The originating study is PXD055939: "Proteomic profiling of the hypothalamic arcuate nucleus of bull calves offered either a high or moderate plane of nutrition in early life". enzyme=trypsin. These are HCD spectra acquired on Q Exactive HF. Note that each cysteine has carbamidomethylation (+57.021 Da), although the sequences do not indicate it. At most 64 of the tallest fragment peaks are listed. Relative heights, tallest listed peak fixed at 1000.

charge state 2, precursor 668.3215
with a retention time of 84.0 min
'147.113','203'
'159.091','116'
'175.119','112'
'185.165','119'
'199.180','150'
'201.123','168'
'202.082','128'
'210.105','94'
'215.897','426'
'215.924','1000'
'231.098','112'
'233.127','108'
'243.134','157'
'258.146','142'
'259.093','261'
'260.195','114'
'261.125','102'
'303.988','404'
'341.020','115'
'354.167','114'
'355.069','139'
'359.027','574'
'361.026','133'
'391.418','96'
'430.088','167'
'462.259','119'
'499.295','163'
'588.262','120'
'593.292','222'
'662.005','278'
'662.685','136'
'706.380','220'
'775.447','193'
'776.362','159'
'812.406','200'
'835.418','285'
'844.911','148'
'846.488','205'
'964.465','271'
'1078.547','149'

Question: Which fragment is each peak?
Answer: 147.113 = y1, 231.098 = a2, 259.093 = b2, 260.195 = y2, 354.167 = b3-H2O, 462.259 = y4, 593.292 = y5, 706.380 = y6, 835.418 = y7, 964.465 = y8

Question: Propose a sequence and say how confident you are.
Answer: EELEELMSDIK, firm

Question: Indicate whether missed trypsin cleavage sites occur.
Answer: Zero.

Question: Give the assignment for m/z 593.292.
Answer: At m/z 593.292 the ion is y5, which denotes the last 5 residues (MSDIK), charge 1+.

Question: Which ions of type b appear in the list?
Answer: b2.

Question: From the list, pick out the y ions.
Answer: y1, y2, y4, y5, y6, y7 and y8.